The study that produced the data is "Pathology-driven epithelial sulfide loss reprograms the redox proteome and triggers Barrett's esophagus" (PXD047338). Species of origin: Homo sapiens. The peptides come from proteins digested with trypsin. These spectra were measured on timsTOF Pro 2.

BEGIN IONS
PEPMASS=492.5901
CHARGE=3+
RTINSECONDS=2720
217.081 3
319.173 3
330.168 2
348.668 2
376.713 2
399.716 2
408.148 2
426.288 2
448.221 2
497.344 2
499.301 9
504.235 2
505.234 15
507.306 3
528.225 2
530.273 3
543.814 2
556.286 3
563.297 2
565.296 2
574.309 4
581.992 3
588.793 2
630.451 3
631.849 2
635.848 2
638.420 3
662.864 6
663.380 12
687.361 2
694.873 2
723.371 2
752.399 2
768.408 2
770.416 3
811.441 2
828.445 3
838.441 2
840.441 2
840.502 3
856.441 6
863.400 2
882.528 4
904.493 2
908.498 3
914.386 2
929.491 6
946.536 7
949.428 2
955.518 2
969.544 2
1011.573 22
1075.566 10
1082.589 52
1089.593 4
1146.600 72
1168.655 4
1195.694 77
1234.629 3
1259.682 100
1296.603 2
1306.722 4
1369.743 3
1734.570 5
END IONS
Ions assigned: [(563.297, "y4"), (946.536, "y7 +LNR"), (1075.566, "y8 +E"), (1146.600, "y9 +A"), (1259.682, "y10 +I"), (694.873, "y11^2 +E"), (217.081, "b2 +SE"), (330.168, "b3 +I"), (499.301, "y4-CH4SO"), (882.528, "y7-CH4SO"), (929.491, "y7-NH3"), (1011.573, "y8-CH4SO"), (565.296, "y9-NH3^2"), (1195.694, "y10-CH4SO")]
Best match: SEIAELNRM[Oxidation]IQR
ID confidence: 98%
Modified residues: oxidation on M9; Formula: C60H106N20O21S; Theoretical neutral mass: 1474.7562 Da; Precursor mass error: -5.2 ppm; Matched intensity: 61%; Bond coverage: 6 of 11; Protein: Keratin, type II cytoskeletal 4 (KRT4, P19013); Residues: 353-364; Neutral mass: 1474.748 Da
Apparently also in the isolation window: KIPSVEDSLGEGSR, 3+, precursor 491.92. Ions: y3 319.173, y5 505.234, b8 856.441, y9 949.428